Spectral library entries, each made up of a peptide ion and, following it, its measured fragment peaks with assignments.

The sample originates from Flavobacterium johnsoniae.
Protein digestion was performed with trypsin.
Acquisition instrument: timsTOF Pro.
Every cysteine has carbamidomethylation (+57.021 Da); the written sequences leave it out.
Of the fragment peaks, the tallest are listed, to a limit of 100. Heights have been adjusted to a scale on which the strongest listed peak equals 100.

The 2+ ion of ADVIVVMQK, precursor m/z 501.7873
201.131	3	?
213.160	3	int(VI)
233.170	2	?
240.134	3	?
258.147	9	a3
260.104	11	?
263.123	5	?
267.205	4	?
286.141	16	b3
287.148	6	?
300.157	3	?
312.237	4	?
316.167	3	?
335.208	3	?
345.155	2	?
347.208	3	?
353.213	5	?
354.683	3	?
358.169	3	?
359.169	15	?
366.184	2	?
372.157	4	?
375.207	7	?
380.713	4	?
388.295	4	?
393.218	3	?
399.231	4	b4
406.210	37	y3
411.299	4	int(VIVV)
412.203	3	?
436.773	3	?
443.803	2	?
444.270	3	?
453.196	3	?
457.253	7	?
466.240	3	?
466.742	4	?
477.476	3	?
481.264	3	?
484.272	3	?
486.289	8	?
487.260	3	?
495.289	3	?
499.276	4	?
505.205	4	?
505.277	52	y4
507.290	14	?
515.267	3	?
519.282	10	?
535.363	6	?
543.333	3	?
545.346	2	?
551.361	7	?
552.302	3	?
555.257	3	?
579.348	4	b6-H2O
586.347	2	?
604.349	100	y5
606.352	4	?
614.302	3	?
617.304	2	?
631.361	5	?
643.346	3	?
647.308	3	?
649.406	30	?
670.401	4	?
700.404	3	y6-NH3
702.409	3	?
717.299	3	?
717.436	77	y6
725.385	3	?
728.338	7	?
731.373	3	?
741.458	12	?
742.427	5	?
744.375	3	?
751.455	3	?
758.455	6	?
760.427	12	?
762.433	3	?
769.391	4	?
775.436	5	?
777.465	33	?
779.352	4	?
789.426	4	?
807.363	3	?
814.420	4	?
816.505	11	y7
829.530	4	?
834.396	7	?
856.422	4	?
873.438	2	?
900.529	6	?
915.497	4	?
917.438	2	?
928.537	2	?
931.534	5	y8
933.537	3	?
941.522	13	?
969.520	10	?
Certainty: 99%

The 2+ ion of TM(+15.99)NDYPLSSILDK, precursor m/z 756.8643
233.073	4	?
262.140	4	y2
283.144	4	?
296.195	7	?
315.128	4	?
333.187	4	?
341.192	4	?
345.113	5	?
359.194	4	?
360.119	5	?
367.199	8	?
368.138	5	?
371.140	4	?
374.206	4	int(YPL)
375.226	15	y3
390.200	4	?
393.143	6	int(NDY)
411.223	4	?
431.116	5	?
445.199	4	?
454.140	5	?
462.786	4	?
465.180	4	?
472.689	4	?
475.227	4	?
478.167	17	b4
479.159	10	?
488.235	5	?
493.247	5	?
497.168	4	?
499.191	10	?
500.299	5	?
518.295	5	y9++
561.318	4	?
563.352	4	?
569.734	5	?
573.284	4	?
575.345	4	y5
577.634	4	?
589.234	5	?
591.762	4	?
596.201	5	?
623.208	10	b5-H2O
624.311	4	y11-NH3++
626.223	7	?
636.828	5	?
640.874	4	?
641.214	12	b5
644.388	8	?
662.375	10	y6
665.809	5	?
666.520	3	?
690.350	4	?
692.865	4	?
696.324	4	?
699.336	5	?
700.844	7	?
704.331	5	?
707.829	7	?
715.262	4	?
716.907	5	?
717.352	7	?
720.383	4	?
721.838	7	?
726.356	7	?
741.309	6	?
748.378	16	?
754.327	4	?
796.386	10	?
865.418	5	?
872.507	98	y8
890.380	4	?
908.467	12	?
923.438	4	?
991.414	5	?
1018.126	5	?
1029.495	8	?
1036.574	20	?
1042.440	5	?
1062.479	5	?
1099.526	6	?
1125.573	4	?
1127.518	4	?
1129.193	4	?
1142.487	4	?
1144.559	4	?
1150.595	7	y10
1169.577	8	?
1206.537	4	?
1214.647	4	?
1238.543	6	?
1264.653	26	y11
1303.628	5	?
1341.671	7	?
1411.676	24	y12
1448.732	51	?
1465.696	8	?
1496.747	19	?
1512.737	100	precursor
1788.844	6	?
Certainty: 99%

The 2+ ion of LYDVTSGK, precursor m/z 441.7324
244.175	2	?
250.164	4	?
263.074	2	?
274.105	2	?
289.605	3	?
291.167	12	y3
294.139	2	?
298.137	5	?
307.055	3	?
307.143	3	?
312.128	2	?
312.211	3	?
315.165	3	?
321.131	5	?
323.048	2	?
336.153	3	?
340.134	2	?
341.189	2	?
343.233	3	?
344.086	5	?
347.031	3	?
365.193	4	?
374.209	4	?
379.168	5	?
385.687	3	?
389.181	3	?
392.213	45	y4
395.177	2	?
396.122	3	?
412.184	2	?
417.735	2	?
418.263	8	?
419.150	2	?
420.683	6	?
425.131	4	?
463.213	4	?
473.227	4	?
475.159	6	?
486.113	2	?
490.203	6	?
491.283	24	y5
492.184	3	?
497.286	7	?
509.260	3	?
510.186	5	?
516.319	3	?
521.289	5	?
524.252	7	?
539.177	5	?
541.348	8	?
543.287	4	?
545.214	2	?
570.240	11	?
577.320	5	?
578.283	4	?
584.121	2	?
588.298	5	y6-H2O
589.292	3	?
590.270	7	?
595.288	3	?
605.348	3	?
606.311	100	y6
610.369	28	?
615.315	5	?
617.304	2	?
619.253	2	?
622.220	2	?
633.289	2	?
634.229	3	?
636.340	6	?
638.379	4	?
640.337	3	?
641.299	7	?
642.339	3	?
654.351	3	?
655.294	3	?
656.354	5	?
659.320	3	?
671.312	2	?
677.302	3	?
688.259	3	?
692.322	5	?
694.374	6	?
700.937	5	?
701.968	2	?
712.295	4	?
714.329	5	?
736.353	3	b7
742.398	3	?
763.422	4	?
768.396	5	?
769.375	58	y7
772.415	4	?
781.359	3	?
783.418	3	?
793.422	2	?
821.452	14	?
869.388	4	?
1105.458	4	?
1214.632	5	?
Certainty: 99%

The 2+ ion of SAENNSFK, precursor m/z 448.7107
227.061	5	?
243.104	5	?
260.627	4	?
278.112	3	?
287.195	6	?
294.166	6	?
295.109	4	?
302.149	5	?
312.189	5	?
322.229	4	?
339.235	5	?
343.641	4	?
356.155	4	?
358.148	3	?
381.220	7	y3
382.138	4	?
384.187	4	?
384.718	5	?
386.226	6	?
389.003	4	?
391.167	6	?
395.731	7	?
397.208	8	?
401.723	4	?
404.231	4	?
406.172	5	?
409.136	11	?
417.175	9	?
422.685	4	?
424.181	4	?
427.157	8	?
436.158	5	?
439.763	4	?
445.168	12	int(ENNS)
446.155	4	?
451.230	4	?
457.250	18	?
460.269	4	?
461.200	4	?
469.195	4	?
473.172	3	?
478.217	8	?
481.196	4	?
485.290	3	?
487.285	10	?
488.298	3	?
495.254	18	y4
499.205	7	?
501.189	5	?
505.245	3	?
514.279	5	?
516.200	8	b5
530.300	8	?
542.278	4	?
548.223	4	?
558.301	34	?
559.283	14	?
571.239	6	?
574.223	9	?
586.228	3	?
591.277	3	y5-H2O
593.092	4	?
599.258	3	?
603.237	9	b6
609.303	41	y5
615.362	4	?
620.270	9	?
621.296	8	?
624.358	4	?
625.372	9	?
630.363	3	?
631.182	3	?
637.268	4	?
647.242	4	?
651.274	4	?
671.382	38	?
674.491	5	?
679.488	7	?
682.277	5	?
686.287	4	?
691.353	5	?
698.319	3	?
699.290	7	?
709.408	6	?
720.325	19	y6-H2O
722.424	7	?
724.420	12	?
738.345	100	y6
749.312	4	?
768.326	3	?
768.443	86	?
769.319	14	?
779.368	6	?
793.351	3	?
798.448	4	?
801.354	3	?
809.379	45	y7
849.362	8	?
879.479	37	?
896.528	33	?
Certainty: 99%

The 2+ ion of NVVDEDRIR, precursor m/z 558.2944
444.305	3	y3
549.281	2	precursor-H2O++
619.341	2	?
671.347	1	y5-NH3
688.373	5	y5
786.374	4	y6-NH3
803.402	2	y6
828.383	1	b7
885.444	5	y7-NH3
902.465	2	y7
1001.536	1	y8
1011.522	1	?
1098.552	9	?
1115.582	100	precursor
Certainty: 99%

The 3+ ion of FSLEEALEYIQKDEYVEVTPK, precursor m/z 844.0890
235.105	2	b2
244.170	1	y2
330.166	2	int(SLE)
345.214	4	y3
408.866	1	?
422.919	1	?
459.215	4	b4-H2O
482.037	1	?
489.292	3	?
518.225	1	?
521.905	1	?
531.429	1	?
535.962	1	?
559.050	1	?
559.481	1	?
573.317	4	y5
577.428	1	?
588.272	4	b5-H2O
599.516	1	?
606.274	4	b5
606.977	1	?
611.362	1	?
611.456	2	?
622.891	1	?
624.105	1	?
645.887	1	?
654.325	1	?
661.347	2	?
662.372	1	?
668.332	2	y11++
672.406	2	y6
677.313	1	b6
713.582	1	?
754.388	1	?
795.408	1	?
806.914	3	?
833.093	1	?
835.462	2	y7
839.428	3	?
846.114	1	?
848.397	1	b14++
848.793	1	?
892.763	1	?
901.431	2	b8-H2O
919.407	2	?
927.480	3	y15++
927.989	5	y15++ iso1
963.499	10	?
1065.804	2	?
1082.495	2	b9
1083.061	2	?
1093.044	2	?
1093.543	5	b18++
1095.069	2	?
1123.980	1	?
1135.534	2	b19-NH3++
1147.944	2	?
1148.576	8	y19++
1149.085	13	y19++ iso1
1192.106	7	y20++
1199.027	1	?
1317.594	3	?
1566.768	2	b13
1697.826	3	?
1740.866	6	y14
1929.009	2	?
2053.053	12	?
2055.041	2	?
2086.961	3	b17
2147.035	3	?
2183.073	39	y18
2289.111	3	?
2296.175	7	y19
2512.254	9	?
2530.259	100	precursor
Certainty: 99%